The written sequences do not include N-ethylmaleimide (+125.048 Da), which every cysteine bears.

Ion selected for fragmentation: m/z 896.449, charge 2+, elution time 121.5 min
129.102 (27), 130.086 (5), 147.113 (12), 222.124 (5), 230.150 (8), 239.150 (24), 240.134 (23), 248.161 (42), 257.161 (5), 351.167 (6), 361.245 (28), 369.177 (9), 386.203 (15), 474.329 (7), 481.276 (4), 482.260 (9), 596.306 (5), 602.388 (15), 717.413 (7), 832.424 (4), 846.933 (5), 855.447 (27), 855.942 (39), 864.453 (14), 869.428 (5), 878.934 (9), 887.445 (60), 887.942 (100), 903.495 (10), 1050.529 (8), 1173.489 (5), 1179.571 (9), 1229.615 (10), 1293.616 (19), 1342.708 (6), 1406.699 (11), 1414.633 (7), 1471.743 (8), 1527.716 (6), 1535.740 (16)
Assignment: QKEINEM[Oxidation]WDQIITK
Certainty: very high, 99%
Calculated monoisotopic mass: 1790.8873 Da | Bond coverage: 13 of 13 | Protein match: Spectrin alpha chain (alpha-Spec, P13395) | Location: 1262-1275 | Precursor neutral mass: 1790.883 Da
Peaks accounted for: y1-H2O at 129.102, y1-NH3 at 130.086, y1 at 147.113, y2-H2O at 230.150, b2-H2O at 239.150, b2-NH3 at 240.134, y2 at 248.161, b2 at 257.161, y3 at 361.245, b3-NH3 at 369.177, b3 at 386.203, y4 at 474.329, b4-H2O at 481.276, b4-NH3 at 482.260, b5-NH3 at 596.306, y5 at 602.388, y6 at 717.413, y13 2+ at 832.424, parent-CH4SO 2+ at 864.453, parent-H2O 2+ at 887.445, parent-NH3 2+ at 887.942, y7 at 903.495, y8 at 1050.529, b9-NH3 at 1173.489, y9 at 1179.571, y10-CH4SO at 1229.615, y10 at 1293.616, y11-CH4SO at 1342.708, y11 at 1406.699, b11-NH3 at 1414.633, y12-CH4SO at 1471.743, b12-NH3 at 1527.716, y12 at 1535.740

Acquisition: The origin of the sample is Drosophila melanogaster. Experimental condition: strain: S2R+; material: cells; genotype: control knockdown (lacZ dsRNA). Protein digestion was performed with trypsin. Fragmentation: HCD; instrument: Q Exactive Plus.